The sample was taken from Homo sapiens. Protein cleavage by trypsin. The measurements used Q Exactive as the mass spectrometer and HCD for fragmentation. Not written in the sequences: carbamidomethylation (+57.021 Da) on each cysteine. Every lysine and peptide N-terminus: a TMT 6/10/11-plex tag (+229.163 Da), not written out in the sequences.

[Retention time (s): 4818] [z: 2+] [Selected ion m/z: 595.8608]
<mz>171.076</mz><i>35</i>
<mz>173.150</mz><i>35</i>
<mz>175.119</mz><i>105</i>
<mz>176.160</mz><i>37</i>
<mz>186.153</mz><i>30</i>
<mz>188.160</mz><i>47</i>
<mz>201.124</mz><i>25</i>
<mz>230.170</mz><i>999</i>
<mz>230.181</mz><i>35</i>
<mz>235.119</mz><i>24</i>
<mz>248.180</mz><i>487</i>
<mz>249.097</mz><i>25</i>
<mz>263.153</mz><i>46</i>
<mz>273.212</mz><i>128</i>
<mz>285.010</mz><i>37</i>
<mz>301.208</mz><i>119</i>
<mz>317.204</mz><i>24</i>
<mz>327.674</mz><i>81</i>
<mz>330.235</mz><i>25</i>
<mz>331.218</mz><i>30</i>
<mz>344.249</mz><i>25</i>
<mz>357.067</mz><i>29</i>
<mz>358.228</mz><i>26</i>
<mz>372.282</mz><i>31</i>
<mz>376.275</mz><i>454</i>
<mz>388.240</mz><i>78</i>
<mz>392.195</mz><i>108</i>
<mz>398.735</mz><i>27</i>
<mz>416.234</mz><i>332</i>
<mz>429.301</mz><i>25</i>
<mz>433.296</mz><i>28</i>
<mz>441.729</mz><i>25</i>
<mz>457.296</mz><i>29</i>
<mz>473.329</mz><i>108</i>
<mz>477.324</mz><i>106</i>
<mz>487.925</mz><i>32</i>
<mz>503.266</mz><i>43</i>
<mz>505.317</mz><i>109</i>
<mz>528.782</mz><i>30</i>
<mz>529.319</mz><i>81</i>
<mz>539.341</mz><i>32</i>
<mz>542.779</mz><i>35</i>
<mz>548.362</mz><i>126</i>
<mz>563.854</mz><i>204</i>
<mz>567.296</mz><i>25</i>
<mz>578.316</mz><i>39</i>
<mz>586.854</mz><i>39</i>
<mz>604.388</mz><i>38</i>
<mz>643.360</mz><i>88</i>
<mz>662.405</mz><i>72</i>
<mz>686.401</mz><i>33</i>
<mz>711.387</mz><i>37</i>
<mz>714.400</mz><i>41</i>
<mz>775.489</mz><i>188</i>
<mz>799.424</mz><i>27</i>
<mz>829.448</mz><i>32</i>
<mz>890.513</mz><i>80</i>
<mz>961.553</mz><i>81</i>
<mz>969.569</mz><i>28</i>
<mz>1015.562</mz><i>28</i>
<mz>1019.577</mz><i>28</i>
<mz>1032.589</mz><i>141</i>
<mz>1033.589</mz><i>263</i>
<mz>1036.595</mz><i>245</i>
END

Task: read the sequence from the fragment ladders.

Precursor m/z = 595.8608, charge = 2+, neutral mass = 1189.707 Da.

Reading from the C-terminal end, the y series starts at water plus a proton (19.018):
y1 376.275: +357.257 = K(+229.16)
y2 477.324: +101.049 = T
y3 548.362: +71.038 = A
y4 662.405: +114.043 = N
y5 775.489: +113.084 = L/I
y6 890.513: +115.024 = D
Difference between MH+ and the last y ion: 300.20 = A with the terminal +229.16

b ladder as read from the N-terminus, with a proton (1.007) as the base:
b1 301.208: +300.201 = A with the terminal +229.16
b2 416.234: +115.026 = D
b3 529.319: +113.085 = L/I
b4 643.360: +114.041 = N
b5 714.400: +71.040 = A
Between the last b ion and the whole peptide (MH+ - H2O): 458.30 = a mass that would fit K(+229.16) + T

The matching peptide is ADINATK; 1189.707 Da is its calculated mass. The mass differences alone cannot distinguish L from I.

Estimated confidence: almost certain, 99%
Matched peaks: 230.17 whole tag, 376.28 y1, 416.23 b2, 775.49 y5, 273.21 a1, 548.36 y3, 301.21 b1, 477.32 y2, 643.36 b4, 529.32 b3, 890.51 y6, 662.41 y4, 714.40 b5, 586.85 precursor-18^2+, 686.40 a5